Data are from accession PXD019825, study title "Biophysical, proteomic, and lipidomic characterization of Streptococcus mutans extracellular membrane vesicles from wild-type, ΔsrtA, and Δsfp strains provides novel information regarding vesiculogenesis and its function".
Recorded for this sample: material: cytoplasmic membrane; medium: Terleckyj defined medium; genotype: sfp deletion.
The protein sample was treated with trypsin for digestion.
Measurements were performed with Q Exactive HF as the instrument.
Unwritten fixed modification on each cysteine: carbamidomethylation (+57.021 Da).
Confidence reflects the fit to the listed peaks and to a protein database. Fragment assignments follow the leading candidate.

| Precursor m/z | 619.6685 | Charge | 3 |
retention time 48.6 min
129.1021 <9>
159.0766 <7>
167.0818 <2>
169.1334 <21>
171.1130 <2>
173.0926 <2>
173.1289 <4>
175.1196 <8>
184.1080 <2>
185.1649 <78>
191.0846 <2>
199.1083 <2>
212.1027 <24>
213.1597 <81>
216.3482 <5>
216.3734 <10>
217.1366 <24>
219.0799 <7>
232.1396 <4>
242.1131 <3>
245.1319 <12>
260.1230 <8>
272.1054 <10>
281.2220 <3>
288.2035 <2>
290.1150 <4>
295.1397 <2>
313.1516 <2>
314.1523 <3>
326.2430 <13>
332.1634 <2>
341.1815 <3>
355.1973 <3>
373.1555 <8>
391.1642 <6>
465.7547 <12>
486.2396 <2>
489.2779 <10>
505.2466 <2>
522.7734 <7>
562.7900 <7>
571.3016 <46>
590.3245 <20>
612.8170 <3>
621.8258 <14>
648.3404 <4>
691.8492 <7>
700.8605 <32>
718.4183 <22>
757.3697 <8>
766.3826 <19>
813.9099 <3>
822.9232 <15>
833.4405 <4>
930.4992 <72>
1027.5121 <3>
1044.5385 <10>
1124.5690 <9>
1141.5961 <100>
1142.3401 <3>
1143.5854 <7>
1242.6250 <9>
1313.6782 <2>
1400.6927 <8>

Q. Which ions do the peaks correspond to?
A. 175.1196 y1 +R; 232.1396 y2 +G; 489.2779 y5 +GSI; 590.3245 y6 +T; 718.4183 y7 +K; 833.4405 y8 +D; 930.4992 y9 +P; 465.7547 y9^2; 1044.5385 y10 +N; 522.7734 y10^2; 1141.5961 y11 +P; 571.3016 y11^2; 621.8258 y12^2 +T; 1313.6782 y13 +A; 700.8605 y14^2 +S; 766.3826 y15^2 +M; 822.9232 y16^2 +I; 213.1597 b2 +IV; 326.2430 b3 +I; 1027.5121 y10-NH3; 1124.5690 y11-NH3; 562.7900 y11-NH3^2; 612.8170 y12-H2O^2; 648.3404 y13-H2O^2; 691.8492 y14-H2O^2; 757.3697 y15-H2O^2; 813.9099 y16-H2O^2; 185.1649 a2; 159.0766 int(SA); 171.1130 int(IG); 173.0926 int(AT); 184.1080 int(PN-CO); 191.0846 int(MS-CO); 199.1083 int(TP); 212.1027 int(PN); 217.1366 int(IM-CO); 219.0799 int(MS); 242.1131 int(SAT-H2O); 245.1319 int(IM); 260.1230 int(SAT); 272.1054 int(MSA-H2O); 290.1150 int(MSA); 295.1397 int(TPN-H2O); 313.1516 int(TPN); 314.1523 int(IMS-H2O); 332.1634 int(IMS); 341.1815 int(PDK); 391.1642 int(MSAT)

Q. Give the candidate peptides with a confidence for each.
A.
1) IVIMSATPNPDKTGSIGR, near certain

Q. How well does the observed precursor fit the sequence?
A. Computed m/z 619.6681, giving +0.6 ppm error.

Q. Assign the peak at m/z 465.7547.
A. That's y9^2 at m/z 465.7547, in other words the last 9 residues (PDKTGSIGR), charge 2+.

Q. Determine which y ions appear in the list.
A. y1, y2, y5, y6, y7, y8, y9, y10, y11, y12, y13, y14, y15 and y16.